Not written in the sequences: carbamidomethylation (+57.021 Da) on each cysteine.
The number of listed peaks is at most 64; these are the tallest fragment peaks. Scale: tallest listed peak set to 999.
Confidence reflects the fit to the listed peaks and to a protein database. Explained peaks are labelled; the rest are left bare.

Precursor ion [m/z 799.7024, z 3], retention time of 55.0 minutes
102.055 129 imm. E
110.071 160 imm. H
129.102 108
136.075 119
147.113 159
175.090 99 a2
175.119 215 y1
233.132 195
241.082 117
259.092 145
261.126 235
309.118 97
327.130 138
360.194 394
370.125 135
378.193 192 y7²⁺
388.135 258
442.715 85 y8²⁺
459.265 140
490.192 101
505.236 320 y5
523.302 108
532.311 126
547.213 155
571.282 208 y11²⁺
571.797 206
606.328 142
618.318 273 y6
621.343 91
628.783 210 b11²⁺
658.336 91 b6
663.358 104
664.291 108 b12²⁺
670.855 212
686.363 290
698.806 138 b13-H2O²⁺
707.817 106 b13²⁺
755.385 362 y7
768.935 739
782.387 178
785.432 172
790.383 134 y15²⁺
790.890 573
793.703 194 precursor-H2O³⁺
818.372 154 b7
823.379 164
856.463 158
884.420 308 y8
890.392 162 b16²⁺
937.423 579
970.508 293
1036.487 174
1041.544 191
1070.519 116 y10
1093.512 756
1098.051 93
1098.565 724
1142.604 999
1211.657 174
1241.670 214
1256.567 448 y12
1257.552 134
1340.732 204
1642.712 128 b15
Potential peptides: {"AMDALRCPPEDASVEHLSGGER": "99%"}
Modifications: only the fixed ones
Calculated mass: 2396.0849 Da
Intensity explained: 30%
Protein's organism: Bacteroides intestinalis
Order not fixed by the main ion series: A1-R6, P8-E10, S18-E21

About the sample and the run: Digest: trypsin. Instrument: Orbitrap Exploris 480, HCD.